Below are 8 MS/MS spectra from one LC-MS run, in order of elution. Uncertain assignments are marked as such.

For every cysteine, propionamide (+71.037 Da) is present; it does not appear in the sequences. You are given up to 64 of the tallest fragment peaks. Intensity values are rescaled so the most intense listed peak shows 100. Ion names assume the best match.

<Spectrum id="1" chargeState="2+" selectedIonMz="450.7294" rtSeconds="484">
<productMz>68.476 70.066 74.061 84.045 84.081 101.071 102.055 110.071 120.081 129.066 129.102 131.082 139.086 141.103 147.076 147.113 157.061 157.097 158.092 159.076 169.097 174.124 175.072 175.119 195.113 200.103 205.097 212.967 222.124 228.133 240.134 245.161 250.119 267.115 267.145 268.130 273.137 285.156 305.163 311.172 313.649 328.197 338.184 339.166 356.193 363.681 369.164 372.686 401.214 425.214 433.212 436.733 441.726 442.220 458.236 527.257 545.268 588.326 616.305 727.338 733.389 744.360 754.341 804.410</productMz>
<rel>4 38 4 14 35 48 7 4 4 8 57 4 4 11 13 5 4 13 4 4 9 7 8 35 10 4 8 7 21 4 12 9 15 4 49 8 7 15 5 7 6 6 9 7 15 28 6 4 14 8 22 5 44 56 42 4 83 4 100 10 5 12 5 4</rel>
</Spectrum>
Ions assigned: 175.119: y1; 401.214: y3; 458.236: y4; 545.268: y5; 273.137: y5^2; 616.305: y6; 744.360: y7; 372.686: y7^2; 157.097: b1; 285.156: b2; 356.193: b3; 158.092: y1-17; 527.257: y5-18; 727.338: y7-17; 267.145: b2-18; 268.130: b2-17; 338.184: b3-18; 339.166: b3-17; 425.214: b4-18; 129.102: a1; 328.197: a3; 441.726: precursor-18^2; 442.220: precursor-17^2; 131.082: internal AS-28; 159.076: internal AS; 200.103: internal QA; 70.066: immonium P; 84.045: immonium E-18; 84.081: immonium K-17; 101.071: immonium Q; 102.055: immonium E
Shortlist:
1. [Formyl]-KQASGPER: 85%
Protein match: Alpha-crystallin B chain (CRYAB, P02510)

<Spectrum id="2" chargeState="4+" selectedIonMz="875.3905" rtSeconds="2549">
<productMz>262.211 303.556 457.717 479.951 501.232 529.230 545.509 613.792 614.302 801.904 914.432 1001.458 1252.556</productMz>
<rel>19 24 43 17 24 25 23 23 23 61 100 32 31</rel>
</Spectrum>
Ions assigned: 914.432: y8; 457.717: y8^2; 1001.458: y9; 501.232: y9^2; 613.792: y11^2
Shortlist:
1. WLM[Oxidation]DGAAEEPERPQDPTSQDPQSPEDQAQAR at M+3: 45%
2. W[Oxidation]LMDGAAEEPERPQDPTSQDPQSPEDQAQAR at M+3: 10%
The doubt is over which residue is modified.

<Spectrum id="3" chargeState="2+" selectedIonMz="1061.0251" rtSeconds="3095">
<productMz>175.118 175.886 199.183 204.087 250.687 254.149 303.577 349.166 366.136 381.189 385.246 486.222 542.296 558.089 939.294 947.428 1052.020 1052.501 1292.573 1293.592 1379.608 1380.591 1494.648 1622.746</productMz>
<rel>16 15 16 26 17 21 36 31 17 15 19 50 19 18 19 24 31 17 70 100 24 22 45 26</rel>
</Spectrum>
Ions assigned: 175.118: y1; 349.166: y2; 486.222: y3; 1292.573: y10; 1379.608: y11; 1494.648: y12; 947.428: y16^2; 385.246: b4; 199.183: a2; 1052.020: precursor-17^2
Shortlist:
1. IIGTLQN[Deamidated]SPQFSEAFHCR at M+1: 70%
2. IIGTLQNSPQFSEAFHCR at M+2: 15%
Deamidation and a 13C precursor both add about 1 Da.
Protein match: Neprilysin (MME, E1BPL8)

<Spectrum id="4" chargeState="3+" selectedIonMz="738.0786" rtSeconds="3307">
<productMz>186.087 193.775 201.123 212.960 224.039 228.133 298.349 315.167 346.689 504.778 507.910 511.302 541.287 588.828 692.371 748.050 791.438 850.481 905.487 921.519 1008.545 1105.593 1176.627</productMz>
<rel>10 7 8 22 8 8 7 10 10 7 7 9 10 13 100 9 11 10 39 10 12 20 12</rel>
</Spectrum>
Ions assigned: 692.371: y6; 346.689: y6^2; 791.438: y7; 905.487: y8; 1105.593: y10; 186.087: b2; 541.287: b6; 850.481: b9; 921.519: b10; 1008.545: b11; 504.778: b11^2; 1176.627: b13-18; 588.828: b13-18^2; 201.123: internal SL; 228.133: internal LN; 315.167: internal SLN
Shortlist:
1. GQAAGRPLVASVSLNVPASVRY: 90%
Protein match: Cytochrome b-c1 complex subunit Rieske, mitochondrial (UQCRFS1, P13272)

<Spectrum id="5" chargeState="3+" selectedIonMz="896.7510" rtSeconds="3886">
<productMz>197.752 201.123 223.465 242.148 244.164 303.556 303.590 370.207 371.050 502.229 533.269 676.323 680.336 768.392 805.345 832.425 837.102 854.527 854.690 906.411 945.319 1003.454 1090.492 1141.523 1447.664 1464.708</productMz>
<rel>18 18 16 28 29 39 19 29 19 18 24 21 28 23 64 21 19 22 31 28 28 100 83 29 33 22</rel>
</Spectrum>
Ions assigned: 676.323: y6; 805.345: y7; 906.411: y8; 1003.454: y9; 502.229: y9^2; 1090.492: y10; 1447.664: y13; 242.148: b2; 370.207: b3; 533.269: b4; 680.336: b5; 1141.523: b9; 201.123: internal IS
Shortlist:
1. IQQYFPSNYVEDISPTEGEEVDK at M+1: 99%
Protein match: 1-phosphatidylinositol 4,5-bisphosphate phosphodiesterase gamma (PLCG2, A0AAA9S613)

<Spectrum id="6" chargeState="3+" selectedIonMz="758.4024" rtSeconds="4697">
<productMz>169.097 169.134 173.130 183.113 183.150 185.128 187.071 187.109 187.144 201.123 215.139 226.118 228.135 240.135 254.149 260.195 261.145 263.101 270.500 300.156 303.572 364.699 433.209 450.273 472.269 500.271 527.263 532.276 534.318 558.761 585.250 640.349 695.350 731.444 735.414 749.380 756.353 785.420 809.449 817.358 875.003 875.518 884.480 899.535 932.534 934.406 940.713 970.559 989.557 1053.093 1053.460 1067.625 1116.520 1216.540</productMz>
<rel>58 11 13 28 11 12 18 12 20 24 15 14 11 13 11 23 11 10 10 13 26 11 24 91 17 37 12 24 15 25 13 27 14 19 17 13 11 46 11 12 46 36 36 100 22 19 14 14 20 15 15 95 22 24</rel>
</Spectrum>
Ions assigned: 260.195: y2; 187.144: y3^2; 731.444: y6; 899.535: y8; 450.273: y8^2; 970.559: y9; 1067.625: y10; 534.318: y10^2; 433.209: b4; 532.276: b5; 934.406: b9; 1116.520: b11-18; 240.135: internal APA; 527.263: internal PAACL; 640.349: internal PAACLI
Shortlist:
1. LGFDVSEGEVTAPAPAACLILK at M+1: 90%
Protein match: Phospholysine phosphohistidine inorganic pyrophosphate phosphatase (LHPP, Q0VD18)

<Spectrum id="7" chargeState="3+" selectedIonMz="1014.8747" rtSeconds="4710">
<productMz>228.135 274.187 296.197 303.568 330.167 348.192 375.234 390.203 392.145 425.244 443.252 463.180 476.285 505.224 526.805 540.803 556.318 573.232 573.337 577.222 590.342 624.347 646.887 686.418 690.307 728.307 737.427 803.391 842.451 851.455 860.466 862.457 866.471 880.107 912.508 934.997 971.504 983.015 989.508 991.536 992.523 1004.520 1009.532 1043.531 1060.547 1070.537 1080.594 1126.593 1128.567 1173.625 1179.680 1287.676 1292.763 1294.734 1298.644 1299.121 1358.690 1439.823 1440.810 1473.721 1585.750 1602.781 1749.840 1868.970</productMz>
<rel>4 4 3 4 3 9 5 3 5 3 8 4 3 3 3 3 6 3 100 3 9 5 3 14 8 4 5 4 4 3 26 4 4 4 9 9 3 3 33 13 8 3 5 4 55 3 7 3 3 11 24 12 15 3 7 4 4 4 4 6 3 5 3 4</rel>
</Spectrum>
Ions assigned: 274.187: y2; 375.234: y3; 476.285: y4; 573.337: y5; 686.418: y6; 860.466: y7; 989.508: y8; 1060.547: y9; 1173.625: y10; 1287.676: y11; 1358.690: y12; 1473.721: y13; 1602.781: y14; 1749.840: y15; 443.252: b4; 912.508: b9; 1080.594: b11; 540.803: b11^2; 1179.680: b12; 590.342: b12^2; 1292.763: b13; 646.887: b13^2; 1439.823: b14; 842.451: b16^2; 1868.970: b18; 934.997: b18^2; 991.536: b19^2; 556.318: y5-17; 971.504: y8-18; 1043.531: y9-17; 1585.750: y14-17; 296.197: b3-18; 425.244: b4-18; 992.523: b10-17; 983.015: b19-17^2; 228.135: internal NL; 330.167: internal SLE; 390.203: internal IFE; 392.145: internal FED; 463.180: internal FEDA
Shortlist:
1. LSLELGGKNPAVIFEDANLAECIPTTVR at M+1: 99%
Protein match: 2-aminomuconic semialdehyde dehydrogenase (ALDH8A1, Q0P5F9)

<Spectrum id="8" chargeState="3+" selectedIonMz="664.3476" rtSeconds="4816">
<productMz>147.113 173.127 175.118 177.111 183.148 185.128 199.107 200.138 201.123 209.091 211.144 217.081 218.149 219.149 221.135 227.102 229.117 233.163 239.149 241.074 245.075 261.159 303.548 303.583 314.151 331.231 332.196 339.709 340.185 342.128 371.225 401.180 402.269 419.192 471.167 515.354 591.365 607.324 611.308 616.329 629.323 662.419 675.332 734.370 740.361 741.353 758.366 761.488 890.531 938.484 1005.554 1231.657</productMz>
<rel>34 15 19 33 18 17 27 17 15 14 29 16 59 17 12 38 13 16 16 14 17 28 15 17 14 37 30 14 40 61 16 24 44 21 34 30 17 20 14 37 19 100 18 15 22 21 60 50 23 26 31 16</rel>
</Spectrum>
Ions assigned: 147.113: y1; 218.149: y2; 331.231: y3; 402.269: y4; 515.354: y5; 662.419: y6; 761.488: y7; 890.531: y8; 1005.554: y9; 1231.657: y11; 616.329: y11^2; 419.192: b4; 629.323: b6; 758.366: b7; 200.138: y2-18; 201.123: y2-17; 607.324: y11-18^2; 401.180: b4-18; 611.308: b6-18; 740.361: b7-18; 183.148: internal PL-28; 185.128: internal LA; 199.107: internal EP-28; 209.091: internal EP-18; 211.144: internal PL; 217.081: internal ED-28; 227.102: internal EP; 229.117: internal EV; 233.163: internal FL-28; 245.075: internal ED; 261.159: internal FL; 332.196: internal FLA; 340.185: internal PLE; 342.128: internal PED; 471.167: internal EPED
Shortlist:
1. SPSFPLEPEDEVFLAIAK at M+2: 99%
Protein match: TBC1 domain family member 7 (TBC1D7, Q5E9C4)

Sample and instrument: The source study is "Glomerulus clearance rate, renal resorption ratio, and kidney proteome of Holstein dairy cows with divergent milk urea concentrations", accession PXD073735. The material is from Bos taurus. Conditions of this sample: strain: German Holstein; material: kidney cortex and medulla; medium: total mixed ration, 15% crude protein. The protease here was trypsin. Instrument = Q Exactive HF.